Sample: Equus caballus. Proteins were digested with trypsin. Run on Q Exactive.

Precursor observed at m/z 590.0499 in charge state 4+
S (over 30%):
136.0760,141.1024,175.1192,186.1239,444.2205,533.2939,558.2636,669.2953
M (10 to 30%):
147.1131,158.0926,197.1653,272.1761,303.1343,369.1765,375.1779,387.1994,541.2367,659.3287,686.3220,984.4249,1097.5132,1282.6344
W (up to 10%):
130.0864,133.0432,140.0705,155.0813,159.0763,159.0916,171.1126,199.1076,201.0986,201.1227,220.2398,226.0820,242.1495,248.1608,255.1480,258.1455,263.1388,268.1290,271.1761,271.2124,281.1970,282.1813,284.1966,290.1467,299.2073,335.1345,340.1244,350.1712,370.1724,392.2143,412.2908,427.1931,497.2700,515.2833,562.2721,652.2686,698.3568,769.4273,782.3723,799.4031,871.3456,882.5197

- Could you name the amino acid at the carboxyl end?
  It is arginine (R).

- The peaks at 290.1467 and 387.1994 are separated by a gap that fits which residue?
  The gap comes to 97.0527. The residue that fits is proline (P), residue mass 97.0528.

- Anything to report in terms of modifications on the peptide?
  Yes, the peptide has carbamidomethylation on the N-terminus.

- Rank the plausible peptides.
  (cam)-KLISVDTEHSDIYLQNGPDR, 0.85; or none of these, 0.15

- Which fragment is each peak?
  y1	175.1192
y2	290.1467
y3	387.1994
y4	444.2205
y5	558.2636
y6	686.3220
y7	799.4031
b1	186.1239
b2	299.2073
b3	412.2908
b11	1282.6344
b12 2+	698.3568
y1-NH3	158.0926
y3-NH3	370.1724
y4-NH3	427.1931
y5-NH3	541.2367
y6-NH3	669.2953
y7-NH3	782.3723
b2-H2O	281.1970
b2-NH3	282.1813
b2-H2O 2+	141.1024
a2	271.2124
GP internal	155.0813
IS internal	201.1227
LQ internal	242.1495
HSD internal	340.1244
Y immonium	136.0760

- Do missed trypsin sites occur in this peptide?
  It contains 1, located after K1.